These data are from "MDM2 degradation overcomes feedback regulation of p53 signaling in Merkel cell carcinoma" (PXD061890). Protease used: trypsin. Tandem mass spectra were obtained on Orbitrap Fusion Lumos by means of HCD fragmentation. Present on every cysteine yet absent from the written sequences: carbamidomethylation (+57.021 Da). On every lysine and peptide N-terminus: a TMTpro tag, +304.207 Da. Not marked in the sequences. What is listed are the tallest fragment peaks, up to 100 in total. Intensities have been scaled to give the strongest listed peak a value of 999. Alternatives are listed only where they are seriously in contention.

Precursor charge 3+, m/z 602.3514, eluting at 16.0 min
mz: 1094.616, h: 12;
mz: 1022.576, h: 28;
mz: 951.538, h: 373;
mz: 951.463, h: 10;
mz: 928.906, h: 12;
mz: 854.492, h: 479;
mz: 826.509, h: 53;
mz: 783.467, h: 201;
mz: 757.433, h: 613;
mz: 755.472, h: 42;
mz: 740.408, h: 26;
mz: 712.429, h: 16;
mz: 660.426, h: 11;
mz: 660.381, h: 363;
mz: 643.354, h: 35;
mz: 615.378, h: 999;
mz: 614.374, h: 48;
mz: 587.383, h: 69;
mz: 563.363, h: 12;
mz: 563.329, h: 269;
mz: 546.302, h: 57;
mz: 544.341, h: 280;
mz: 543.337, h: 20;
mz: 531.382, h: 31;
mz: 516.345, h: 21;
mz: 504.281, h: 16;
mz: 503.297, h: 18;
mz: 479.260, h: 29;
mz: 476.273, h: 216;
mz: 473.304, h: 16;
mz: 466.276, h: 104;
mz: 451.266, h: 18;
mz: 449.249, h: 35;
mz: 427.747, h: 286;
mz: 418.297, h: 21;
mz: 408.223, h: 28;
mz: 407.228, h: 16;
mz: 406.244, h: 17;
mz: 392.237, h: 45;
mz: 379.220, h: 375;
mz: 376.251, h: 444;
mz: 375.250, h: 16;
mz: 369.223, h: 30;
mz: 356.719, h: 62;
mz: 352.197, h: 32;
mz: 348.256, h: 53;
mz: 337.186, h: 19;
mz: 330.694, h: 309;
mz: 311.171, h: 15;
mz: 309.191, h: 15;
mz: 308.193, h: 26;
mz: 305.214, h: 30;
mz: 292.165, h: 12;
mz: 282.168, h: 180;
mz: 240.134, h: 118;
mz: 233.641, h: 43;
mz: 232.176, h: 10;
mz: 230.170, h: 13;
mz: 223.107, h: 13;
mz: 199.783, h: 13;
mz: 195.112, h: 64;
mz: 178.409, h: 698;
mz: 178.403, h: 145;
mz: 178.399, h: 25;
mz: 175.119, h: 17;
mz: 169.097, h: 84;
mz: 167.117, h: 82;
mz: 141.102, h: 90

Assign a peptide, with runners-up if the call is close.
#1 APAAPAAPPPPPPPPR - 0.99

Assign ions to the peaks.
615.378 → b4
757.433 → y7
376.251 → b1
379.220 → y7²⁺
951.538 → y9
660.381 → y6
330.694 → y6²⁺
427.747 → y8²⁺
544.341 → b3
563.329 → y5
476.273 → y9²⁺
783.467 → b6
282.168 → y5²⁺
240.134 → PAA internal
466.276 → y4
141.102 → PA-CO internal
169.097 → PA internal
167.117 → PP-CO internal
587.383 → a4
195.112 → PP internal
546.302 → y5-NH3
348.256 → a1
233.641 → y4²⁺
755.472 → a6
449.249 → y4-NH3
643.354 → y6-NH3
352.197 → y3-NH3
369.223 → y3
305.214 → cleaved tag
479.260 → PAAPAA internal
1022.576 → y10
408.223 → PAAPA internal
740.408 → y7-NH3
516.345 → a3
337.186 → PAAP internal
175.119 → y1
712.429 → b5
473.304 → b2
311.171 → AAPA internal
292.165 → PPP internal